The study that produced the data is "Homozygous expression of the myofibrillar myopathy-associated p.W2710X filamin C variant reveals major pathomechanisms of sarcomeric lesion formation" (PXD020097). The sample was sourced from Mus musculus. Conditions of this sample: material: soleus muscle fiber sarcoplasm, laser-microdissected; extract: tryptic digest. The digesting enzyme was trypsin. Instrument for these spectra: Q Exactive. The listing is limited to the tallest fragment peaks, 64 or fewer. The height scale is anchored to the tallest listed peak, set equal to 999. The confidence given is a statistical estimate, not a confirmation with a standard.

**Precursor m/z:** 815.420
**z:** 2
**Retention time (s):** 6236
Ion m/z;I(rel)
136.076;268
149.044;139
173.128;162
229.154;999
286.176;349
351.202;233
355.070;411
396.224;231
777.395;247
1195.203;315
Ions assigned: 229.154 [y2 +PI] | 286.176 [y3 +G] | 777.395 [b6] | 396.224 [y4-H2O] | 136.076 [Imm-Y]
ID: FPQYLQYLYQGPI (highly likely)
Chemical formula: C81H112N16O20 | Bonds covered: 3 of 12 | Measured neutral mass: 1628.825 Da | Specificity: one end was not made by the enzyme